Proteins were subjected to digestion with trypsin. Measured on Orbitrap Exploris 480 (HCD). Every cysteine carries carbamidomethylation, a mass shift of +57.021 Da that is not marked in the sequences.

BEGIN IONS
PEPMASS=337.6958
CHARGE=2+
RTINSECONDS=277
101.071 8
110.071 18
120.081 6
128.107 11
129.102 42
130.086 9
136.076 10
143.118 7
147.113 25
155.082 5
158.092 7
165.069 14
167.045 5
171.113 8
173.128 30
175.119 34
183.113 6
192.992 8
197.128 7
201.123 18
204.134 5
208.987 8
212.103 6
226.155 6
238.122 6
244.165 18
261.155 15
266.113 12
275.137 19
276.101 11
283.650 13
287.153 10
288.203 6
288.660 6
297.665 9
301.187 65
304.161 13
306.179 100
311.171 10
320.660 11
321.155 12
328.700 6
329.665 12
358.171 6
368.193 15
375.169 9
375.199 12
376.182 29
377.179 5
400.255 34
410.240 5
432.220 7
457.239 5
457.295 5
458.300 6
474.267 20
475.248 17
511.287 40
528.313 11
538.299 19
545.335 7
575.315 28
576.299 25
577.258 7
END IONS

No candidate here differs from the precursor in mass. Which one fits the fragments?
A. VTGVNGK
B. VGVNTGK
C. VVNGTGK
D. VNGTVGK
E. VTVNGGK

Select E (VTVNGGK). For the b and y ions, the match counts are 5 for A, 3 for B, 3 for C, 3 for D and 7 for E.

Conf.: 99%
Peak assignments: 129.102 is y1-H2O, 130.086 is y1-NH3, 147.113 is y1, 173.128 is a2, 183.113 is b2-H2O, 201.123 is b2, 204.134 is y2, 261.155 is y3, 358.171 is y4-NH3, 375.199 is y4, 457.239 is y5-NH3, 474.267 is y5, 575.315 is y6